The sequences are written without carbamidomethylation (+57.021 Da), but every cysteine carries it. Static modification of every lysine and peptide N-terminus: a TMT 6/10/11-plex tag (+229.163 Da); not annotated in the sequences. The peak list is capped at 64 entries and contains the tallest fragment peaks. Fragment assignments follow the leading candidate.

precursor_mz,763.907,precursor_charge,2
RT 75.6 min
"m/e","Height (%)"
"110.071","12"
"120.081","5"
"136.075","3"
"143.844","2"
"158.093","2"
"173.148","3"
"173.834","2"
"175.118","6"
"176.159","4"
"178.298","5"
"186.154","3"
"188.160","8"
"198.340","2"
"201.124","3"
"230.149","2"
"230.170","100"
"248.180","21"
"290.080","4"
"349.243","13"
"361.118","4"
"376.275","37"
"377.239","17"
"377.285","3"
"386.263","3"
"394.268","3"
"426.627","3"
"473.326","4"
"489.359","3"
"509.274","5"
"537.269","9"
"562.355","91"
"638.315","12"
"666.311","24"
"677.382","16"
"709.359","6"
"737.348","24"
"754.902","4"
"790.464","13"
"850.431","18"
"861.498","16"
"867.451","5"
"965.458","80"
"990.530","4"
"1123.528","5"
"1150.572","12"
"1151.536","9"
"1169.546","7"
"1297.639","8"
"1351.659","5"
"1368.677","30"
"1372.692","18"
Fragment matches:
230.17 intact tag
562.36 y2
965.46 b6
376.28 y1
737.35 b4
666.31 b3
850.43 b5
377.24 b1
861.50 y5
677.38 y3
790.46 y4
349.24 a1
1150.57 y7
638.32 a3
537.27 b2
1151.54 b7
509.27 a2
120.08 immonium F
361.12 CEA internal
754.90 prec-H2O++
290.08 CE internal
Assignment: FCEALDWK [99%]
Modified residues: only the fixed ones
Matched intensity: 74%
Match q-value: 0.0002
Protein: Adhesion G protein-coupled receptor L2 (Adgrl2, Q8JZZ7)
Observed mass: 1525.799 Da
Order taken from the database: none

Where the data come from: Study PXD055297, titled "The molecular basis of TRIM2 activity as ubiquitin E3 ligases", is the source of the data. Species listed for the study: Homo sapiens and Mus musculus. Sample conditions: method: TMT isobaric labelling, high pH reversed-phase fractionation, nanoLC-MS/MS DDA; fraction: fraction 3. The peptides come from proteins digested with trypsin. The experiment used HCD for fragmentation.